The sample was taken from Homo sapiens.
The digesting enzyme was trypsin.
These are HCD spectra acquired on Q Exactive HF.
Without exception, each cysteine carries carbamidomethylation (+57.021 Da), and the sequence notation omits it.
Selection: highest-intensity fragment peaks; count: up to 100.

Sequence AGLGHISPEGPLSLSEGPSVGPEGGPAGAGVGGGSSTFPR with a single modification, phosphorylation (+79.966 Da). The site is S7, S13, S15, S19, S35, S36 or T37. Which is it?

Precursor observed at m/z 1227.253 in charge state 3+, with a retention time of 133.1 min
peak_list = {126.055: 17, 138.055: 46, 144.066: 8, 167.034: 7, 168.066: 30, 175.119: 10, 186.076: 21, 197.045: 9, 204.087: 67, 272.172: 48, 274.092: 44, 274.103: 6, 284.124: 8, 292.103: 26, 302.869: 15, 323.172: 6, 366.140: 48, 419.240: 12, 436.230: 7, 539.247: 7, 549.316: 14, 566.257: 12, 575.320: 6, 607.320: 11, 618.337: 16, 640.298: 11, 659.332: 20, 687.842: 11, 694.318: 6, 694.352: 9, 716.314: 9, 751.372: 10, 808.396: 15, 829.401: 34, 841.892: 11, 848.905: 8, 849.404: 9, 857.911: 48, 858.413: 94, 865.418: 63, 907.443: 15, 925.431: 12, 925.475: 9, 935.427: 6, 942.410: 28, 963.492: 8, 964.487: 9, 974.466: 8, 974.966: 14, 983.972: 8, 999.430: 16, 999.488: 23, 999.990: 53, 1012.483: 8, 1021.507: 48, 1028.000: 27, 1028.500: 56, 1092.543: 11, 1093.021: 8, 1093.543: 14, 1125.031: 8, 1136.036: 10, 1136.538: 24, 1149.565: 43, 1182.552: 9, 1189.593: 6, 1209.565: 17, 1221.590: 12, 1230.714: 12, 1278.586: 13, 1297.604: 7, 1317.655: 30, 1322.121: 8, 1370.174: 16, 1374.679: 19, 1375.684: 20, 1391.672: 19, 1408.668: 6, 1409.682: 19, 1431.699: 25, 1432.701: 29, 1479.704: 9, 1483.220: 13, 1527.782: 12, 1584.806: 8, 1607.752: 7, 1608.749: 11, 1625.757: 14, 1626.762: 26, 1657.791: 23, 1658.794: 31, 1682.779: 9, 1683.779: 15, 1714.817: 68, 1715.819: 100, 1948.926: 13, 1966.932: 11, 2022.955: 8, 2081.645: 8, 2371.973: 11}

With the modification at S7, the peptide reads AGLGHIS[+79.9663]PEGPLSLSEGPSVGPEGGPAGAGVGGGSSTFPR. A modification at S7 accounts for b9 at 942.410, b10 at 999.430 and b12 at 1209.565, whereas one at S13 does not. The evidence from b9 at 942.410, b10 at 999.430 and b12 at 1209.565 fits S7 and not S15. S7 fits b9 at 942.410, y23^2+ at 999.488 and y24^2+ at 1028.000; the alternative, S19, fails to.

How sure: 99%
Explained peaks:
mz,ion
175.12,y1
272.17,y2
419.24,y3
607.32,y5
694.35,y6
751.37,y7
808.40,y8
865.42,y9
964.49,y10
1021.51,y11
1092.54,y12
1149.57,y13
1317.66,y15
659.33,y15^2+
1374.68,y16
687.84,y16^2+
1431.70,y17
1657.79,y19
829.40,y19^2+
1714.82,y20
857.91,y20^2+
907.44,y21^2+
999.49,y23^2+
1028.00,y24^2+
1136.04,y26^2+
436.23,b5
549.32,b6
716.31,b7
942.41,b9
999.43,b10
1209.57,b12
1409.68,b14
1625.76,b16
1682.78,b17
841.89,b17^2+
2022.96,b21
1125.03,b23^2+
848.91,y20-H2O^2+
849.40,y20-NH3^2+
618.34,b7-H3PO4
1278.59,b13-H2O
1391.67,b14-H2O
1527.78,b16-H3PO4
1607.75,b16-H2O
1584.81,b17-H3PO4
974.47,b20-H2O^2+
274.10,int SEG
284.12,int PEG
858.41,y20^2+ 13C
974.97,b20-H2O^2+ 13C
999.99,y23^2+ 13C
1028.50,y24^2+ 13C
1093.54,y12 13C
1136.54,y26^2+ 13C
1375.68,y16 13C
1432.70,y17 13C
1608.75,b16-H2O 13C
1626.76,b16 13C
1658.79,y19 13C
1683.78,b17 13C
1715.82,y20 13C